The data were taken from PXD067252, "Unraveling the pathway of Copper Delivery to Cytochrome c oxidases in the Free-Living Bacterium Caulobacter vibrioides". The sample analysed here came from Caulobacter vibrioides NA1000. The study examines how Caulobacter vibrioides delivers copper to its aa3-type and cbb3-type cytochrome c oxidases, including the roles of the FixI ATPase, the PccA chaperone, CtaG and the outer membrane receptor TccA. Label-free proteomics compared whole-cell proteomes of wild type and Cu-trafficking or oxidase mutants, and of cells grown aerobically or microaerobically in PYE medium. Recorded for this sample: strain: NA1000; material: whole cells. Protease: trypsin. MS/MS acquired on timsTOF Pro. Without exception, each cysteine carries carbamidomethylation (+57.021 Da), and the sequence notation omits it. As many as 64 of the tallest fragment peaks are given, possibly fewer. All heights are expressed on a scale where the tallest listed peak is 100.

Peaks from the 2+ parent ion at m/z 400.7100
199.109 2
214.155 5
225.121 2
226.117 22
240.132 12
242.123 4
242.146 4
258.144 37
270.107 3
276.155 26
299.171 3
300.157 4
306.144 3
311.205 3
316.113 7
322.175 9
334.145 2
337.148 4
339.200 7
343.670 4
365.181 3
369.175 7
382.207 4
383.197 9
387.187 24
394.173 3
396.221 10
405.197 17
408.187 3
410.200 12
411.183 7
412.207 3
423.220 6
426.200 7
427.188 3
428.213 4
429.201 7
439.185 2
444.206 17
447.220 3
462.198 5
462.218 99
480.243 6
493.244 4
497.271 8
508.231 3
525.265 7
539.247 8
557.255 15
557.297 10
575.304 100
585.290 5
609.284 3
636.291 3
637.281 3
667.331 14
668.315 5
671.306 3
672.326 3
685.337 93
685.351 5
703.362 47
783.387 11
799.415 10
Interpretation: PQIGEEK - 98%
Modifications: none | Calculated monoisotopic mass: 799.4076 Da | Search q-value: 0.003 | Protein: Elongation factor Tu (tufA, Q99QM0) | Residues: 184-190 | Protein's organism: Caulobacter vibrioides | Observed mass: 799.405 Da | Residues whose order the peaks leave open: E6-K7
Assigned peaks: 226.117: b_2, 258.144: y_2-H2O, 276.155: y_2, 299.171: internal-QIG, 300.157: internal-IGE, 311.205: a_3, 316.113: internal-GEE, 322.175: b_3-NH3, 339.200: b_3, 343.670: y_6-NH3^2, 387.187: y_3-H2O, 396.221: b_4, 405.197: y_3, 428.213: internal-QIGE, 444.206: y_4-H2O, 462.218: y_4, 497.271: a_5, 508.231: b_5-NH3, 525.265: b_5, 557.297: y_5-H2O, 575.304: y_5, 636.291: b_6-H2O, 637.281: b_6-NH3, 685.351: y_6-H2O, 703.362: y_6